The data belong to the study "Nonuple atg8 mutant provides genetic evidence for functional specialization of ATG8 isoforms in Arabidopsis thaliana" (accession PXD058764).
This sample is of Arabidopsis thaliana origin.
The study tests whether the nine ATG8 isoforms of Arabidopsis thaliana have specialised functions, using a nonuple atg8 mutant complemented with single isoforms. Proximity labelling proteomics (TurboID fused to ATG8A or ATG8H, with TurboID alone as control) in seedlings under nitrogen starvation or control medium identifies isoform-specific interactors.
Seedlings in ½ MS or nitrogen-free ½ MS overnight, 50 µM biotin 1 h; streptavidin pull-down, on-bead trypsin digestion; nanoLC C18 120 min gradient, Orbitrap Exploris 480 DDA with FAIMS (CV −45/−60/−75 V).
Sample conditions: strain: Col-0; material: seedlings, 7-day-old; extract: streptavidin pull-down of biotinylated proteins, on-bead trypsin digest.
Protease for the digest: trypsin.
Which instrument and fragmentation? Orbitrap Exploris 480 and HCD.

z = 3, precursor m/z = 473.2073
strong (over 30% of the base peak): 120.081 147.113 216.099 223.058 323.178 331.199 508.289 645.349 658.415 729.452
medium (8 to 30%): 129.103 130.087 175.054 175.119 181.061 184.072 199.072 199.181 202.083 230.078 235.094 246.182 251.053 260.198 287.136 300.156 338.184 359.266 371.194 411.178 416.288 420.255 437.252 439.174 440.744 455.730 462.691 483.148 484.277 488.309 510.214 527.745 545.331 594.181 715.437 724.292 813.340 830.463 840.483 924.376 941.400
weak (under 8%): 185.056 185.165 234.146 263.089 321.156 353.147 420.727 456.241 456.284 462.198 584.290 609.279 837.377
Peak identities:
- y1 +K, 147.113
- y2 +S, 234.146
- y3 +P, 331.199
- y7, 813.340
- y8 +Q, 941.400
- y9 2+ +L, 527.745
- y10 2+ +L, 584.290
- b2 +TC(mmts), 251.053
- y1-H2O, 129.103
- y1-NH3, 130.087
- y8-NH3, 924.376
- y8-H2O 2+, 462.198
- y8-NH3 2+, 462.691
- a2, 223.058
Rank 1: TC(mmts)LLQN(deam)DHDPSK
Confidence in the match: 95%
Monoisotopic mass: 1416.6014 Da
Explained intensity: 20%
Bonds covered: 7 of 11
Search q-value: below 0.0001
Residues the ladder does not order: T1-C2, N6-D9